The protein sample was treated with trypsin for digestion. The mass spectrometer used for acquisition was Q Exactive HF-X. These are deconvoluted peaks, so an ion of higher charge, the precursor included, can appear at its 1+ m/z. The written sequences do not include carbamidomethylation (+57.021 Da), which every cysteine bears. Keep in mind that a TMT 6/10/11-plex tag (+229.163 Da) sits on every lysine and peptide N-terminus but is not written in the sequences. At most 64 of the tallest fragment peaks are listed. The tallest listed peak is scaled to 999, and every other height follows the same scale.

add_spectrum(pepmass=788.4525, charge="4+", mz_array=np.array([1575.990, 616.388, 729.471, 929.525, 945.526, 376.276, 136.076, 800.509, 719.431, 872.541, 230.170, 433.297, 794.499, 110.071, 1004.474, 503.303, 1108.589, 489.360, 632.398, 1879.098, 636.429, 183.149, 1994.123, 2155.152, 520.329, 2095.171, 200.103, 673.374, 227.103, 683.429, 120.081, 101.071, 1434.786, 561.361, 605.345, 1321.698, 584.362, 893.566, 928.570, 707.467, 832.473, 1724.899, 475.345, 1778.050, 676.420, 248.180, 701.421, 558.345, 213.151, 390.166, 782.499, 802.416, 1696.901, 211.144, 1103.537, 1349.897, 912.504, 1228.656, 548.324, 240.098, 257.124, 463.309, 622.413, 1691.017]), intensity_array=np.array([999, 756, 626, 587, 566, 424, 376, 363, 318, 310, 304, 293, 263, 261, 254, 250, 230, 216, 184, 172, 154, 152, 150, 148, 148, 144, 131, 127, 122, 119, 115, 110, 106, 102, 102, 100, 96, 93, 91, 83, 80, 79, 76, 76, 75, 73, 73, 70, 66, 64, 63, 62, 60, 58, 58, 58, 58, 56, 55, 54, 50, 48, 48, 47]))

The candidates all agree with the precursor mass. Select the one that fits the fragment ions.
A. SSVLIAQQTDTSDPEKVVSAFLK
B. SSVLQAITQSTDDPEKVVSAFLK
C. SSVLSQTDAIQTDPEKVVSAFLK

A, peptide SSVLIAQQTDTSDPEKVVSAFLK. b and y ions matched: 18 for A, 14 for B and 12 for C.

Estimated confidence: 0.99
Annotated peaks:
- immonium Q, 101.071
- immonium F, 120.081
- internal AQ, 200.103
- internal PE, 227.103
- whole tag, 230.170
- internal QQ, 257.124
- y1, 376.276
- y2, 489.360
- b3, 503.303
- internal PEK, 584.362
- b4, 616.388
- y3, 636.429
- internal PEKV, 683.429
- y4, 707.467
- b5, 729.471
- b6-H2O, 782.499
- y5, 794.499
- b6, 800.509
- y6, 893.566
- b7, 928.570
- y8, 1349.897
- y10, 1575.990
- y11, 1691.017
- y12, 1778.050
- y13, 1879.098
- y14, 1994.123
- y15, 2095.171